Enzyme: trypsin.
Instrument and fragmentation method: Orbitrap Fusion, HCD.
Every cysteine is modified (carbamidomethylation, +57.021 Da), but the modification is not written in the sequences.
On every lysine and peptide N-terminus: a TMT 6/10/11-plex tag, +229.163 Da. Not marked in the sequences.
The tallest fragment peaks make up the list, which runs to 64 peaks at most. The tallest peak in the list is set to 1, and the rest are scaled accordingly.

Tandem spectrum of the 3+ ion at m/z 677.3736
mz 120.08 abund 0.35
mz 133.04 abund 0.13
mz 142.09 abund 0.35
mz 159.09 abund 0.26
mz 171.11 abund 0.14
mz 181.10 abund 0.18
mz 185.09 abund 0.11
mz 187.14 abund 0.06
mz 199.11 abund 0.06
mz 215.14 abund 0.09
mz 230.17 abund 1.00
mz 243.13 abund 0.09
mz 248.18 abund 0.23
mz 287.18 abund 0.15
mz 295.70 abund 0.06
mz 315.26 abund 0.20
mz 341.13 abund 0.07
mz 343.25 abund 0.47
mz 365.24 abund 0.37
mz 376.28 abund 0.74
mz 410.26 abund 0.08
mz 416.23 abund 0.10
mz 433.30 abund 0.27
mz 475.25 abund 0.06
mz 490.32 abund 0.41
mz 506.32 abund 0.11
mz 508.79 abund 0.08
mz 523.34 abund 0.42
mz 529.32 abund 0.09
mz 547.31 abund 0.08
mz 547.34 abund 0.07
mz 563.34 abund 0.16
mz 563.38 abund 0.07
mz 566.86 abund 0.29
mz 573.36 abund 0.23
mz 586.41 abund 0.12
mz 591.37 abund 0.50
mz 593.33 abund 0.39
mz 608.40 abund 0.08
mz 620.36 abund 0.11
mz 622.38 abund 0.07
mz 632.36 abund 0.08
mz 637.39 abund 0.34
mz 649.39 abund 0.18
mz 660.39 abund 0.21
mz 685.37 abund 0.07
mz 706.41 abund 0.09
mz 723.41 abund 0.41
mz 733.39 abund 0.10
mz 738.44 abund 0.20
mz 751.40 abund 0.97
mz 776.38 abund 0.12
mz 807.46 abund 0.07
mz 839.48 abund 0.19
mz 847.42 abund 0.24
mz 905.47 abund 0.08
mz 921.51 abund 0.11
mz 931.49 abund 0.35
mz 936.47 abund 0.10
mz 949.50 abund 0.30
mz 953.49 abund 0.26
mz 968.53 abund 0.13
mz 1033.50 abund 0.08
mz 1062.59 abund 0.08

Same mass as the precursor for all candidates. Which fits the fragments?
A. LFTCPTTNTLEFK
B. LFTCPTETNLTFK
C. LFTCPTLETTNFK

C; LFTCPTLETTNFK. Matched b and y ions per candidate: 7 for A, 7 for B and 12 for C.

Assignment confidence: 99%
Marked peaks:
mz,ion
120.08,immonium F
133.04,immonium C(cam)
171.11,PT-CO internal
181.10,PT-H2O internal
187.14,TL-CO internal
199.11,PT internal
215.14,TL internal
230.17,cleaved tag
243.13,LE internal
315.26,a1
343.25,b1
376.28,y1
490.32,b2
506.32,y2-NH3
523.34,y2
563.38,a3
573.36,b3-H2O
591.37,b3
620.36,y3-NH3
637.39,y3
723.41,a4
733.39,b4-H2O
738.44,y4
751.40,b4
839.48,y5
921.51,a6
931.49,b6-H2O
949.50,b6
968.53,y6
1062.59,b7